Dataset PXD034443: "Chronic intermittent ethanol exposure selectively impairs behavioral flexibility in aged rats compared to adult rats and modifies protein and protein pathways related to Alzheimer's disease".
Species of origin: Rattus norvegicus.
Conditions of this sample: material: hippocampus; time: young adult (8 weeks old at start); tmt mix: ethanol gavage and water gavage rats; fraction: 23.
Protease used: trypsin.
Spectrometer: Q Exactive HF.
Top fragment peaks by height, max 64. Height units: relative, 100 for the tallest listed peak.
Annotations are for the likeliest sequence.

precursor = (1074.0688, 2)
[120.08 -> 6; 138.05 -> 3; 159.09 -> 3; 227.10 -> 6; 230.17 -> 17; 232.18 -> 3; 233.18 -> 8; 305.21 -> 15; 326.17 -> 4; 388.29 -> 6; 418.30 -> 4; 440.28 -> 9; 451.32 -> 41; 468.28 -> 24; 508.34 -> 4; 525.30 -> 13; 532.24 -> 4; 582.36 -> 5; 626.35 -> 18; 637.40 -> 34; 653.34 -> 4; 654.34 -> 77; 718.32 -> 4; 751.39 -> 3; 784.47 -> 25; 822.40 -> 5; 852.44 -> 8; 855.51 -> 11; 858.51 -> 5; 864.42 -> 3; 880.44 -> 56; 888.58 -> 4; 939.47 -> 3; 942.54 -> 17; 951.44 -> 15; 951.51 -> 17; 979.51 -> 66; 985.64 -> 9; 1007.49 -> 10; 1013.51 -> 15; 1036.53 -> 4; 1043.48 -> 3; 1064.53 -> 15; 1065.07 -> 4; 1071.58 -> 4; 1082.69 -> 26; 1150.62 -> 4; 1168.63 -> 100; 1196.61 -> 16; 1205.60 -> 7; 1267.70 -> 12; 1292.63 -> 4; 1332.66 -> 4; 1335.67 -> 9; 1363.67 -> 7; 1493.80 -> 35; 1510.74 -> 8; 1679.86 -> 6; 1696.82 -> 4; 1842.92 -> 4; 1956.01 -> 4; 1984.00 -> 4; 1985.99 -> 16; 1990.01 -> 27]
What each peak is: 1168.63 [y7], 654.34 [b3], 979.51 [b6], 880.44 [b5], 451.32 [y1], 1493.80 [y10], 637.40 [y2], 784.47 [y3], 468.28 [b1], 626.35 [a3], 942.54 [y5], 951.51 [a6], 305.21 [cleaved tag], 525.30 [b2], 1267.70 [y8], 855.51 [y4], 1335.67 [a10], 440.28 [a1], 852.44 [a5], 1510.74 [b11], 1363.67 [b10], 1205.60 [b8], 1679.86 [y12], 120.08 [Imm-F], 227.10 [int. EP], 532.24 [int. PESAF], 1065.07 [parent-H2O++], 326.17 [int. PEV], 1150.62 [y7-H2O], 1292.63 [b9], 718.32 [int. PESAFW], 1696.82 [b12], 1071.58 [y6], 751.39 [b4], 159.09 [Imm-W]
Putative peptide: (tmtpro)-YGEPEVPESAFWK(tmtpro) 0.99
Formula: C89[13C]14H149N17[15N]4O28
Theoretical neutral mass: 2146.1232 Da
Precursor neutral mass: 2146.123 Da